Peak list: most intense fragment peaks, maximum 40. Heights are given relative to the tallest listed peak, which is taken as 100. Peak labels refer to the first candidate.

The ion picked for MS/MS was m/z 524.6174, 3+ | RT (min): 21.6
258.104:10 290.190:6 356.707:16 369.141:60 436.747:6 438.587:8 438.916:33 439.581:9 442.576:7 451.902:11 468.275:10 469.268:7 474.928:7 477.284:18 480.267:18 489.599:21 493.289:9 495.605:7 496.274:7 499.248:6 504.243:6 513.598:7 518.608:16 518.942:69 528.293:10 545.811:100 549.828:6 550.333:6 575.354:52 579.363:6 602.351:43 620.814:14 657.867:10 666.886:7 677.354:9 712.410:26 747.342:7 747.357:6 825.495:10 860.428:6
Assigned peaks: 575.354 y5 | 712.410 y6 | 356.707 y6 2+ | 825.495 y7 | 477.284 y8 2+ | 545.811 y9 2+ | 602.351 y10 2+ | 369.141 b3 | 747.342 b6 | 860.428 b7 | 499.248 b8 2+ | 620.814 b10 2+ | 677.354 b11 2+ | 468.275 y8-H2O 2+ | 657.867 y11-NH3 2+ | 518.608 precursor-H2O 3+ | 518.942 precursor-NH3 3+
Leading candidate: [Gln->pyro-Glu]-QEQLHQLHSRLIS (prob. 0.99)
Modifications: cyclisation to pyroglutamate on the N-terminus
Molecular formula: C68H110N22O21
Theoretical neutral mass: 1570.8216 Da
Bonds covered: 8 of 12
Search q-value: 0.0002
Protein's organism: Mus musculus
Precursor neutral mass: 1570.830 Da

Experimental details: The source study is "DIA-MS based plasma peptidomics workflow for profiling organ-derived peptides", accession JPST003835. Organism(s): Mus musculus. Experimental condition: material: cerebellum; extract: endogenous peptide extract. A protease was not used on the sample before the peptides were measured. The instrument was timsTOF HT.